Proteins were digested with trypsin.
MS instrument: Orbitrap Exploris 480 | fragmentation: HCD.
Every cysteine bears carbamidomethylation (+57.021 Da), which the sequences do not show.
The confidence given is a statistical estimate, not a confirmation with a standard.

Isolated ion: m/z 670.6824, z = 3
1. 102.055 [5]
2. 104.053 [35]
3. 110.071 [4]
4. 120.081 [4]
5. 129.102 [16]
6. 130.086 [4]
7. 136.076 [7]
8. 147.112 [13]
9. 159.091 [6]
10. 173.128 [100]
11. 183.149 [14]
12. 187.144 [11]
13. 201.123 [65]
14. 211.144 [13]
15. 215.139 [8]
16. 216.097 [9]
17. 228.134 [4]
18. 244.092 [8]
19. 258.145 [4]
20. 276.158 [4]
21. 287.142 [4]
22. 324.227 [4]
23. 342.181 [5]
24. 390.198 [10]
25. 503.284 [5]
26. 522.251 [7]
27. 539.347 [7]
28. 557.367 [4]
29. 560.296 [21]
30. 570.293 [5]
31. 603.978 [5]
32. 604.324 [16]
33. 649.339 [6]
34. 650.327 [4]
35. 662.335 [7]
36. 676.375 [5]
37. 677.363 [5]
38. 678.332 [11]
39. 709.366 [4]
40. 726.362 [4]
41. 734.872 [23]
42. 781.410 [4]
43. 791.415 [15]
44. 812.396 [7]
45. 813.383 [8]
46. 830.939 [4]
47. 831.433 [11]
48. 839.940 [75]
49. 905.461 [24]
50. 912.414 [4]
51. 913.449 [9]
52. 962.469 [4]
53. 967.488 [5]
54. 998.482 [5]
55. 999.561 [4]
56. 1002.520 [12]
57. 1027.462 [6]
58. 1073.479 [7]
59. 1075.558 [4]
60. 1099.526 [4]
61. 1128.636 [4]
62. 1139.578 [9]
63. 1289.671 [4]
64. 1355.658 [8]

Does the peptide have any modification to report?
No reportable modification.

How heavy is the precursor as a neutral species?
By the relation M = (m/z − 1.00728) × 3, M is 2009.025 Da.

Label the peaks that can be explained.
y1 +K at 147.112 | y2 +E at 276.158 | y3 +N at 390.198 | y4 +L at 503.284 | y5 +T at 604.324 | y9 at 1002.520 | y10 +H at 1139.578 | y10++ at 570.293 | y12 +SE at 1355.658 | y12++ at 678.332 | y13++ +L at 734.872 | y14++ +L at 791.415 | y15++ +P at 839.940 | y15+++ at 560.296 | y16++ +M at 905.461 | y16+++ at 603.978 | b2 +SI at 201.123 | y1-H2O at 129.102 | y1-NH3 at 130.086 | y2-H2O at 258.145 | y13-NH3++ at 726.362 | y15-H2O++ at 830.939 | y15-NH3++ at 831.433 | a2 at 173.128 | int(PL-CO) at 183.149 | int(IT-CO) at 187.144 | int(PL) at 211.144 | int(IT) at 215.139 | int(NE-CO) at 216.097 | int(NI) at 228.134 | int(NE) at 244.092 | int(PLL) at 324.227 | int(PLLSEH) at 677.363 | E immonium at 102.055 | M immonium at 104.053 | H immonium at 110.071

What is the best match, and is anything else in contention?
SIMPLLSEHGNNITLNEK (confident)